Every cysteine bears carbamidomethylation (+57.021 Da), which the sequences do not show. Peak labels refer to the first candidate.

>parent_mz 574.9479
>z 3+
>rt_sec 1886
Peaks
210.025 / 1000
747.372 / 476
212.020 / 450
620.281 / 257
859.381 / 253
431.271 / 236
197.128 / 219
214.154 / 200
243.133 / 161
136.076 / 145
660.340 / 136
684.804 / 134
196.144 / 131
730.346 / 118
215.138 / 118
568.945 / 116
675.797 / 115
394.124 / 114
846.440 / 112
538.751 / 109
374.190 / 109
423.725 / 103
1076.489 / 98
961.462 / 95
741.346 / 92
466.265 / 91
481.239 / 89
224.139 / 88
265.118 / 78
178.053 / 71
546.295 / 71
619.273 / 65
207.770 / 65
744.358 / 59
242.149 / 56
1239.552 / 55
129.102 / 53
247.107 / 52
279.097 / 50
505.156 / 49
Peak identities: y1-H2O at 129.102; Imm-Y at 136.076; a2 at 214.154; int LE-CO at 215.138; b2-H2O at 224.139; b2 at 242.149; int LE at 243.133; int YD at 279.097; y6++ at 374.190; int YDD at 394.124; y7++ at 423.725; y3 at 431.271; b4-H2O at 466.265; y8++ at 481.239; y9++ at 538.751; y4 at 546.295; prec-H2O+++ at 568.945; y10++ at 620.281; y5 at 660.340; y11-H2O++ at 675.797; y11++ at 684.804; y6-NH3 at 730.346; y12++ at 741.346; b6-H2O at 744.358; y6 at 747.372; y7 at 846.440; b7-H2O at 859.381; y8 at 961.462; y9 at 1076.489; y10 at 1239.552
Top hit: QLLEYDDVSNDQRK
Assignment confidence: firm, 99%
Alternative assignments: n/a
Calculated monoisotopic mass: 1721.8220 Da | Bond coverage: 10 of 13 | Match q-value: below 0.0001 | Order not fixed by the main ion series: Q1-L2, Q12-K14

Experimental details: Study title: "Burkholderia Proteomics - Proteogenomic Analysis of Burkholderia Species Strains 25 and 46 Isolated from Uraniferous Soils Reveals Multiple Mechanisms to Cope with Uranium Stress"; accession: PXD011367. This sample is of Burkholderia sp. H5.7(2011) origin. Conditions of this sample: strain: SRS-46; genome: SAMN08567954; material: cells; treatment: uranyl nitrate; dose: 1000 µM uranium; time: 1 day; medium: 4 M medium with 0.04% yeast extract. Cleavage enzyme: trypsin. The mass spectrometer was Q Exactive.